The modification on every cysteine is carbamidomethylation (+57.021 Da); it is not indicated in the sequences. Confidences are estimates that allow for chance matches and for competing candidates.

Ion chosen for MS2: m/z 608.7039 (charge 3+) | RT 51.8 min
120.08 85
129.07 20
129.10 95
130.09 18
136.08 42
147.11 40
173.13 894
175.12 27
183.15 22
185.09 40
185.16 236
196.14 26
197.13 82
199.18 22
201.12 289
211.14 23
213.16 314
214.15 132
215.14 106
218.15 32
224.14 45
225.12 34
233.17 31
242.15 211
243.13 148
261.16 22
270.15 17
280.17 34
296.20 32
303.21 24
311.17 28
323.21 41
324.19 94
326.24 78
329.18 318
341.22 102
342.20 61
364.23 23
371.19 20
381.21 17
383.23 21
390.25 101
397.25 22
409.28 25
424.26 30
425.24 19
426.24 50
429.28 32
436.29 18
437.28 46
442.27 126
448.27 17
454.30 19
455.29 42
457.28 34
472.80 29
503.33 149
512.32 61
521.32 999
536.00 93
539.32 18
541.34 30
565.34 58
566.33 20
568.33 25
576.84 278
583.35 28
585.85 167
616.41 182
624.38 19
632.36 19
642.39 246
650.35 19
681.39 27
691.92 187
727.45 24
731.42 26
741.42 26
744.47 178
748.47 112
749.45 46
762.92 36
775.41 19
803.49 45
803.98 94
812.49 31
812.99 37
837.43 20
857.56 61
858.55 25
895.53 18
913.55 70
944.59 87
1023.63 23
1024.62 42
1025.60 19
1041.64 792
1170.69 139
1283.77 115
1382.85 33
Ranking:
1. SLQLVLEPSLQLLSRK, probability 0.99
Calculated mass: 1823.0880 Da; Intensity explained: 85%; Neutral mass: 1823.090 Da
Ion assignments:
129.10,y(1)-H2O+
130.09,y(1)-NH3+
147.11,y(1)+
173.13,a(2)+
185.09,internal PS
185.16,internal LV-CO
201.12,b(2)+
213.16,internal LV
214.15,internal LQ-CO
215.14,internal LE-CO
225.12,internal LE-H2O
242.15,internal LQ
243.13,internal LE
303.21,y(2)+
311.17,b(3)-H2O+
324.19,internal VLE-H2O
326.24,internal LVL
329.18,b(3)+
341.22,internal QLV
342.20,internal VLE
364.23,y(6)-NH3++
390.25,y(3)+
424.26,b(4)-H2O+
425.24,b(4)-NH3+
426.24,internal PSLQ
429.28,y(7)++
442.27,b(4)+
454.30,internal LQLV
455.29,internal LVLE
472.80,y(8)++
503.33,y(4)+
512.32,y(9)-H2O++
521.32,y(9)++
539.32,internal PSLQL
541.34,b(5)+
576.84,y(10)-H2O++
585.85,y(10)++
616.41,y(5)+
642.39,y(11)++
691.92,y(12)++
727.45,y(6)-NH3+
744.47,y(6)+
748.47,y(13)++
803.49,y(14)-H2O++
803.98,y(14)-NH3++
812.49,y(14)++
812.99,y(14)++ isotope
857.56,y(7)+
944.59,y(8)+
1023.63,y(9)-H2O+
1024.62,y(9)-NH3+
1041.64,y(9)+
1170.69,y(10)+
1283.77,y(11)+
1382.85,y(12)+

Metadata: Recorded for this sample: run type: standard. Tandem mass spectra were obtained by HCD. The sample consists of synthetic peptides.